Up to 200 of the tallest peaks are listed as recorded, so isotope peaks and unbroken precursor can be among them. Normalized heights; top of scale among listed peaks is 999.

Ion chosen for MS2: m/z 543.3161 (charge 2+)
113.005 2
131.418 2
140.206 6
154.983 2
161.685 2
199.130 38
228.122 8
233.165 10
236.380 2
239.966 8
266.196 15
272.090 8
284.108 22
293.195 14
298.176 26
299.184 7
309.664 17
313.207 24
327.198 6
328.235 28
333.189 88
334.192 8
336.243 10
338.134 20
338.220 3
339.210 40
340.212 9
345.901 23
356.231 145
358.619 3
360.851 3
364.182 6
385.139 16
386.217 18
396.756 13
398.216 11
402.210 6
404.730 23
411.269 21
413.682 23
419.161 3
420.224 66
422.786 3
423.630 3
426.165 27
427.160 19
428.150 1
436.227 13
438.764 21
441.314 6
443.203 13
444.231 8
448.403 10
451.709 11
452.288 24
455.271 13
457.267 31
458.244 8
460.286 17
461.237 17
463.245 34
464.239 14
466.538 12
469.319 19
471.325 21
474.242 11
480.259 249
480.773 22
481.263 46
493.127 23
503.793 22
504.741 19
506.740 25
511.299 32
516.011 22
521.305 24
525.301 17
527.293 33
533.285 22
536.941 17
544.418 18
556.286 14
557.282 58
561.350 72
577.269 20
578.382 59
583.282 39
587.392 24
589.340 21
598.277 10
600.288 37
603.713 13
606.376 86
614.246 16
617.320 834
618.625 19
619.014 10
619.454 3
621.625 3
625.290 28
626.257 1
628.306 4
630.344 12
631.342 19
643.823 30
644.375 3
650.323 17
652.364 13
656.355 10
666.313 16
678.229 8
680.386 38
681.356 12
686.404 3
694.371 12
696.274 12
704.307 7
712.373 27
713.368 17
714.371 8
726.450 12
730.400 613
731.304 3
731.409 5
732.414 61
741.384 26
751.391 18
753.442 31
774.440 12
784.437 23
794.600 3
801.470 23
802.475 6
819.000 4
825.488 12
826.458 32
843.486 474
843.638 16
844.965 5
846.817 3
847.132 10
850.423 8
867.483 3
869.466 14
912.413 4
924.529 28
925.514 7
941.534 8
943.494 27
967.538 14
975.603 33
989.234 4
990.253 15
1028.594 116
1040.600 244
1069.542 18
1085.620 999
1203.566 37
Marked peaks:
m/z 328.235: a3
m/z 333.189: y3
m/z 334.192: y3 isotope
m/z 338.220: b3-H2O
m/z 356.231: b3
m/z 443.203: int HFGT
m/z 452.288: b4-NH3
m/z 469.319: b4
m/z 480.259: y4
m/z 481.263: y4 isotope
m/z 578.382: a5
m/z 589.340: b5-NH3
m/z 600.288: y5-NH3
m/z 606.376: b5
m/z 617.320: y5
m/z 730.400: y6
m/z 731.409: y6 isotope
m/z 753.442: b6
m/z 825.488: y7-H2O
m/z 826.458: y7-NH3
m/z 843.486: y7
m/z 1028.594: y8
m/z 1085.620: prec
Match: GK[Carbamidomethyl]IIHFGTR (likely); alternatively [Carbamidomethyl]-GKIIHFGTR (long shot)
The peaks do not settle the modification site.
Species: Homo sapiens | Measured neutral mass: 1084.618 Da

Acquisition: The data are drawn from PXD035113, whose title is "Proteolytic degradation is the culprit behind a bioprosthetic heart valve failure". Taxonomy: Homo sapiens. Peptides were generated by digestion with trypsin. The instrument was maXis.